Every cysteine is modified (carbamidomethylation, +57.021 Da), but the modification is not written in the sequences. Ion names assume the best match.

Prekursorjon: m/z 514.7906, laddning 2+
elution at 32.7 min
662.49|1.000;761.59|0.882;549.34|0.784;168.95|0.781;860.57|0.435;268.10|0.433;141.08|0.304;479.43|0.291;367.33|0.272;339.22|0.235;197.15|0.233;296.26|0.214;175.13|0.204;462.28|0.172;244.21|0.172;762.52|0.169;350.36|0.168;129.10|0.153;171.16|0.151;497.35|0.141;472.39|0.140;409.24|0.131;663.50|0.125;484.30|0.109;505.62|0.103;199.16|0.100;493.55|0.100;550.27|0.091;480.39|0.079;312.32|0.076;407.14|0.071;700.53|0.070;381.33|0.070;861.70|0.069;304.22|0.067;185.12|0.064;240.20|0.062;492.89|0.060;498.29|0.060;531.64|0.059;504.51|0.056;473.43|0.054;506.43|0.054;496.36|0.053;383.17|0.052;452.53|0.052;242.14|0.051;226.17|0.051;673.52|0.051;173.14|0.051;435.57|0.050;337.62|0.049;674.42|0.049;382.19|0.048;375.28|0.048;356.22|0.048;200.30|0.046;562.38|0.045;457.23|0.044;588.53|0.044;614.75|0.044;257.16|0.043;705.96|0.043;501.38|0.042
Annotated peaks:
a2 141.08
b2 168.95
y1 175.13
a3 240.20
b3 268.10
y2 304.22
a4 339.22
b4 367.33
y3 375.28
y7²⁺ 381.33
y4 462.28
y9²⁺ 479.43
prec-H2O²⁺ 505.62
y5 549.34
y5 M+1 550.27
y6 662.49
y6 M+1 663.50
y7 761.59
y7 M+1 762.52
y8 860.57
y8 M+1 861.70
Peptide matches:
  APVVLSSAER (0.99)
Precursor error: +0.4 ppm
Measured neutral mass: 1027.567 Da
Residues the ladder does not order: none

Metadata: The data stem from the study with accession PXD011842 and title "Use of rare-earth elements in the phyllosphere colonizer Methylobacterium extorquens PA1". Biological source: Methylorubrum extorquens PA1. The sample: strain: PA1; material: bacterial cells. Peptides were generated by digestion with trypsin. Fragment spectra were generated by HCD and measured on Orbitrap Fusion. Fragment masses are of low resolution, good to about 0.5 m/z.